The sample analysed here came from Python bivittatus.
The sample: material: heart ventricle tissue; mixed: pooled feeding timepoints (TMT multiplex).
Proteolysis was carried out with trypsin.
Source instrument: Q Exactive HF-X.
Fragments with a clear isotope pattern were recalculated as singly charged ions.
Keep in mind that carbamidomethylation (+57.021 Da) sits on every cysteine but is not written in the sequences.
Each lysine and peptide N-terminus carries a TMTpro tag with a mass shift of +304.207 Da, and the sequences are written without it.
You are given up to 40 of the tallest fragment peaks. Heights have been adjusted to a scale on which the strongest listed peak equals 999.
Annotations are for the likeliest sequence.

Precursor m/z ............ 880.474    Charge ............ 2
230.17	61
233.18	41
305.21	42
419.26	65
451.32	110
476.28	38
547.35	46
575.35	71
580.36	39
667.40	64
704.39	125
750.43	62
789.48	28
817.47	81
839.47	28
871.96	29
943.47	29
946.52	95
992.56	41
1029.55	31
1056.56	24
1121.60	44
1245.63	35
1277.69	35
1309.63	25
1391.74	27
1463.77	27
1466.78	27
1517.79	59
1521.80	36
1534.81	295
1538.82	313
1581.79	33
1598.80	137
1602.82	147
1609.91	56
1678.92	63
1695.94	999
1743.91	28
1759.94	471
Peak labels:
y1+ 451.32
y2+ 580.36
y3+ 667.40
y5+ 943.47
y6+ 1056.56
b1+ 419.26
b2+ 476.28
b3+ 575.35
b4+ 704.39
b5+ 817.47
b6+ 946.52
b9+ 1309.63
y4-CH4SO+ 750.43
y6-CH4SO+ 992.56
y7-CH4SO+ 1121.60
y9-CH4SO+ 1277.69
b7-CH4SO+ 1029.55
b9-CH4SO+ 1245.63
a3+ 547.35
a5+ 789.48
p-NH3++ 871.96
p+ 1759.94
intact tag 305.21
Call: NGVEIEM[Oxidation]SEK
Certainty: high
Mods: oxidation on M7; Theoretical neutral mass: 1758.9319 Da; Matched intensity: 41%; From protein: Titin (TTN, A0A9F5I8Y1); Position in protein: 2896-2905; Measured neutral mass: 1758.933 Da